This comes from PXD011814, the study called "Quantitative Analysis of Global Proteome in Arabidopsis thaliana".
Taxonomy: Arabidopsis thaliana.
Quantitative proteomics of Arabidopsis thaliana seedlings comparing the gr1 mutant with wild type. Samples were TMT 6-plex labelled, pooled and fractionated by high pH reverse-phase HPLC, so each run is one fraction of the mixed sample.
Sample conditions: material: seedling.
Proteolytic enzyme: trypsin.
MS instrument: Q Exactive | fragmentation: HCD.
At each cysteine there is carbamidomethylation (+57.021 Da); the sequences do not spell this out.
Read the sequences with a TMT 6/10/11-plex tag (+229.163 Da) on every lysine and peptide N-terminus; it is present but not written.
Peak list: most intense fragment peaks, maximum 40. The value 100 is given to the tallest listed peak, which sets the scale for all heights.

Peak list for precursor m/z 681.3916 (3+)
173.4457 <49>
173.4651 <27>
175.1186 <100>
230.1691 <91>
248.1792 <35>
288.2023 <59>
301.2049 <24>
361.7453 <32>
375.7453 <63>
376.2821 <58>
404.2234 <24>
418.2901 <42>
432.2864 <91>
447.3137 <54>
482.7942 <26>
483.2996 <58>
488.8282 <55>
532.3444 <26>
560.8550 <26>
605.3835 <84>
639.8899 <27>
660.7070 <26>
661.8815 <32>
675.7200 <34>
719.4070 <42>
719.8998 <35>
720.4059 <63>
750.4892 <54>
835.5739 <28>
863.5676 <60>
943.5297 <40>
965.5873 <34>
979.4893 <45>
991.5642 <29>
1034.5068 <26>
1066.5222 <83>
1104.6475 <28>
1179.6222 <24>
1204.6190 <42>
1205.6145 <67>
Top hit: RGPPLIISGSDDGTAK 99%
Elemental formula: C83[13C]8H154N22[15N]2O28
Intensity explained: 52%
Backbone bonds with an ion: 8 of 15
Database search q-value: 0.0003
Precursor neutral mass: 2041.153 Da
Order not fixed by the main ion series: R1-L5, S10-D11, G13-T14, A15-K16
Peak identities:
- 230.17: intact tag
- 375.75: b5++
- 432.29: b6++
- 447.31: y2
- 488.83: b7++
- 532.34: b8++
- 560.86: b9++
- 605.38: y4
- 661.88: b11++
- 675.72: parent-NH3+++
- 719.41: b12++
- 720.41: y5
- 750.49: b5
- 835.57: a6
- 863.57: b6
- 979.49: y8
- 1066.52: y9
- 1179.62: y10